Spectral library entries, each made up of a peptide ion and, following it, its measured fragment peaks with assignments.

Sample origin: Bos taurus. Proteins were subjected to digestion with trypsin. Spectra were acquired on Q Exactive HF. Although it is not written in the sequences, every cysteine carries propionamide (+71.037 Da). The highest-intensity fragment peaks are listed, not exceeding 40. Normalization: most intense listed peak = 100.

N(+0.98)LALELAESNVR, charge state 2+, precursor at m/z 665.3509
917.464 <100.0> "y8"
788.423 <92.8> "y7"
675.340 <85.9> "y6"
300.156 <80.9> "b3"
229.118 <80.4> "b2"
201.123 <75.6> "a2"
604.305 <58.6> "y5"
1030.544 <57.9> "y9"
971.533 <57.8>
486.269 <55.6>
120.081 <52.0>
211.145 <49.0>
136.076 <47.3>
475.261 <39.4> "y4"
183.149 <37.8>
224.041 <37.5>
1101.592 <33.0> "y10"
129.102 <32.6>
175.119 <31.0> "y1"
185.128 <29.8> "internal LA"
228.134 <24.2>
200.139 <24.0>
157.134 <21.9> "internal LA-CO"
303.586 <21.1>
147.113 <19.7>
102.055 <18.6> "immonium E"
785.474 <18.6>
303.546 <18.4>
217.134 <18.2>
970.531 <17.3>
524.269 <14.7> "b5-H2O"
559.805 <14.5>
647.304 <13.9>
542.277 <13.6> "b5"
608.323 <13.6>
130.086 <13.5>
215.139 <13.3>
143.118 <12.7>
589.346 <12.7>
101.071 <12.5>
Confidence in the match: 98%